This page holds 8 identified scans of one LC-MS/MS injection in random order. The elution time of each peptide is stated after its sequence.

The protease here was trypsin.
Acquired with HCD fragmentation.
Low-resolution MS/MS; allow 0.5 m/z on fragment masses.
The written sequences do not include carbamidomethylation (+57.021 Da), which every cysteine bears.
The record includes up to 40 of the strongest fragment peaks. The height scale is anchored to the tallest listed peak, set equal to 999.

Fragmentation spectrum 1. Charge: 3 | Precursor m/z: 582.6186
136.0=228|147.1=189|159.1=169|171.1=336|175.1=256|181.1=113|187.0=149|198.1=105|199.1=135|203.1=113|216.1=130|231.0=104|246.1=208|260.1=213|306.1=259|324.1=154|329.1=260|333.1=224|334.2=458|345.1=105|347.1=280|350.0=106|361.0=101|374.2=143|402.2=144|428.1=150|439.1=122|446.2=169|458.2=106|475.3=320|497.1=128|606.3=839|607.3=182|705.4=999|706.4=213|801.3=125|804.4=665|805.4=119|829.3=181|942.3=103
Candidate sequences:
1. FWYCDGIVVMNTLK	0.99
Peaks accounted for: 147.1: y1, 260.1: y2, 181.1: y3 2+, 475.3: y4, 606.3: y5, 705.4: y6, 804.4: y7, 334.2: b2, 497.1: b3, 829.3: b6, 942.3: b7, 458.2: y4-NH3, 306.1: a2, 801.3: a6, 136.0: immonium Y, 159.1: immonium W, 607.3: y5 M+1, 706.4: y6 M+1, 805.4: y7 M+1
RT: 75.4 min

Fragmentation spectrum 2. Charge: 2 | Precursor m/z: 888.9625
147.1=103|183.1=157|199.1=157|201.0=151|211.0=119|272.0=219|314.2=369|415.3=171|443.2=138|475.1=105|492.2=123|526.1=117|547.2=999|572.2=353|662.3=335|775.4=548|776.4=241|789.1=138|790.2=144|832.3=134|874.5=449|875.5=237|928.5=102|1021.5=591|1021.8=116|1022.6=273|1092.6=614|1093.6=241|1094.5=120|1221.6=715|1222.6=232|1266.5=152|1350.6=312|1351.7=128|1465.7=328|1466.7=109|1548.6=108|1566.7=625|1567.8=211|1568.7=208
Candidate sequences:
1. LPTDEEAFVIDFKPR	0.99
Peaks accounted for: 272.0: y2, 547.2: y4, 662.3: y5, 775.4: y6, 874.5: y7, 1021.5: y8, 1092.6: y9, 1221.6: y10, 1350.6: y11, 1465.7: y12, 1566.7: y13, 832.3: y14 2+, 211.0: b2, 183.1: a2, 776.4: y6 M+1, 875.5: y7 M+1, 1093.6: y9 M+1, 1222.6: y10 M+1, 1351.7: y11 M+1, 1466.7: y12 M+1, 1567.8: y13 M+1
RT: 65.9 min

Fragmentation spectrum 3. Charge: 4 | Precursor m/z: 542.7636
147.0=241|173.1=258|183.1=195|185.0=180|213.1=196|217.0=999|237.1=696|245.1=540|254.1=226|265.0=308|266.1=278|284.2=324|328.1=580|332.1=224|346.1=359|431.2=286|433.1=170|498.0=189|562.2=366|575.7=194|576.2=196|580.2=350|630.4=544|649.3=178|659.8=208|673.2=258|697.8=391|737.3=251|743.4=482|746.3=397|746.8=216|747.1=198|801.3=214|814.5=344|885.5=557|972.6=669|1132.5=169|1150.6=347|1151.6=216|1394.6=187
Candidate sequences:
1. DETYAPPPFSEDKFIFHK	0.99
Peaks accounted for: 147.0: y1, 284.2: y2, 431.2: y3, 1150.6: y9, 576.2: y9 2+, 1394.6: y11, 697.8: y11 2+, 746.3: y12 2+, 498.0: y12 3+, 245.1: b2, 346.1: b3, 580.2: b5, 737.3: y12-H2O 2+, 328.1: b3-H2O, 562.2: b5-H2O, 217.0: a2, 649.3: y10 2+ or a6, 1151.6: y9 M+1
RT: 61.8 min

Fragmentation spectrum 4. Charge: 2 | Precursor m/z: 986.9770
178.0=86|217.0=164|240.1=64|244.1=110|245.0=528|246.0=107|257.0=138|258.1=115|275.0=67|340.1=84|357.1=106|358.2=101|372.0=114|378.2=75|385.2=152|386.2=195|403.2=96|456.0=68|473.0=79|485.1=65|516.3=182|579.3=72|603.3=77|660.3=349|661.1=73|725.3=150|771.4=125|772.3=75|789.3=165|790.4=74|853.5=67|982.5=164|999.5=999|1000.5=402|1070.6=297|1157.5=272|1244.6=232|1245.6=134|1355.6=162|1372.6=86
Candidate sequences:
1. DEIDQQSSAPLEGSLQQK	0.99
Peaks accounted for: 275.0: y2, 403.2: y3, 516.3: y4, 603.3: y5, 660.3: y6, 789.3: y7, 999.5: y9, 1070.6: y10, 1157.5: y11, 579.3: y11 2+, 1244.6: y12, 1372.6: y13, 245.0: b2, 473.0: b4, 257.0: y2-H2O, 385.2: y3-H2O, 386.2: y3-NH3, 771.4: y7-H2O, 982.5: y9-NH3, 1355.6: y13-NH3, 340.1: b3-H2O, 456.0: b4-NH3, 217.0: a2, 661.1: y6 M+1, 790.4: y7 M+1, 1000.5: y9 M+1, 1245.6: y12 M+1
RT: 42.6 min

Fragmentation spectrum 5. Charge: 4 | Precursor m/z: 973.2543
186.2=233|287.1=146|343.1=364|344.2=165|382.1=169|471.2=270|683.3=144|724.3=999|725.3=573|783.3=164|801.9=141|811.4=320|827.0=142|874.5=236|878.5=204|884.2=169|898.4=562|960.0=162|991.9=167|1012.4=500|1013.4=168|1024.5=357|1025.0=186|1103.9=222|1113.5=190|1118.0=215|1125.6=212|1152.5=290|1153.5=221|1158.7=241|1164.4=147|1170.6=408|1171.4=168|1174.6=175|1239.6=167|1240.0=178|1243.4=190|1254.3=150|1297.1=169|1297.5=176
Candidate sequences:
1. ITGKPIKLTQVEHRIGFEWNEDGAGTNSSPGVQPAR	0.99
Peaks accounted for: 343.1: y3, 471.2: y4, 724.3: y7, 811.4: y8, 898.4: y9, 1012.4: y10, 1113.5: y11, 1170.6: y12, 1164.4: y32 3+, 801.9: b14 2+, 960.0: b17 2+, 1024.5: b18 2+, 683.3: b18 3+, 1118.0: b19 2+, 1174.6: b20 2+, 1297.1: b22 2+, 1152.5: y12-H2O, 382.1: b4-H2O, 1239.6: b21 2+ or b35 3+, 725.3: y7 M+1, 1013.4: y10 M+1, 1171.4: y12 M+1
RT: 55.3 min

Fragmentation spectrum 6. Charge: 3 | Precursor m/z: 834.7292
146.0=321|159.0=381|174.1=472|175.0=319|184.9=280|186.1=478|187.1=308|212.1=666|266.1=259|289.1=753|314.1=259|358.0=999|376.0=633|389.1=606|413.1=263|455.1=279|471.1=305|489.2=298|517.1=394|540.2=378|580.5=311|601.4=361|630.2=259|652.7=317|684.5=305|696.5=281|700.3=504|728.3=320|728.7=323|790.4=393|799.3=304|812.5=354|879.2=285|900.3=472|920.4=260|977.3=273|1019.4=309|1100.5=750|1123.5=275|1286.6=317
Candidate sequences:
1. [+42.0106]-MDSLPNPYQQSVSLTVCYMVK	0.99
Peaks accounted for: 540.2: y4, 799.3: y6, 900.3: y7, 1100.5: y9, 1286.6: y11, 174.1: b1, 289.1: b2, 376.0: b3, 489.2: b4, 652.7: b11 2+, 471.1: b4-H2O, 146.0: a1, 700.3: y5 or b6
RT: 86.7 min

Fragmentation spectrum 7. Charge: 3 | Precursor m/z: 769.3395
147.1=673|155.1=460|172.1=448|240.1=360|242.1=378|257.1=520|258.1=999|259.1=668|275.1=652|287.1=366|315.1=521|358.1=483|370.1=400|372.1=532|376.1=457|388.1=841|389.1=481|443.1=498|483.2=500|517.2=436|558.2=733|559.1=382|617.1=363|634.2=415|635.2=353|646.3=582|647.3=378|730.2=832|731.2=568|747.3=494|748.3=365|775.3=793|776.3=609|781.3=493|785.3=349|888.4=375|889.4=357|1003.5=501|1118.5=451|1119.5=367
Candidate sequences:
1. CSQSGNLPGCQDNLEEELQK	0.99
Peaks accounted for: 147.1: y1, 275.1: y2, 388.1: y3, 517.2: y4, 646.3: y5, 775.3: y6, 888.4: y7, 376.1: b3, 634.2: b6, 747.3: b7, 257.1: y2-H2O, 358.1: b3-H2O
RT: 48.0 min

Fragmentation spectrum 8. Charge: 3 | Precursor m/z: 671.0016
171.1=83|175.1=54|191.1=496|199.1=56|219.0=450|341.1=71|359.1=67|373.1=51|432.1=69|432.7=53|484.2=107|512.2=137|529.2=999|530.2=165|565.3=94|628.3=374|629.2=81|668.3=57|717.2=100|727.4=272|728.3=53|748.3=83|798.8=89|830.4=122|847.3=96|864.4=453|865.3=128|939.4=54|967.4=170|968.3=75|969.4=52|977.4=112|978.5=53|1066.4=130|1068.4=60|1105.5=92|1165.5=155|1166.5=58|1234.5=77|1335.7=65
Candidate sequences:
1. AFVPTCTEQIHVVPPCR	0.99
Peaks accounted for: 175.1: y1, 432.1: y3, 529.2: y4, 628.3: y5, 727.4: y6, 864.4: y7, 432.7: y7 2+, 977.4: y8, 1105.5: y9, 1234.5: y10, 1335.7: y11, 668.3: y11 2+, 748.3: y12 2+, 798.8: y13 2+, 219.0: b2, 512.2: y4-NH3, 191.1: a2, 565.3: b10-H2O 2+ or y14 3+, 830.4: b15-NH3 2+ or b15-H2O 2+, 847.3: y14 2+ or y7-NH3, 530.2: y4 M+1, 629.2: y5 M+1, 728.3: y6 M+1, 865.3: y7 M+1, 978.5: y8 M+1
RT: 53.3 min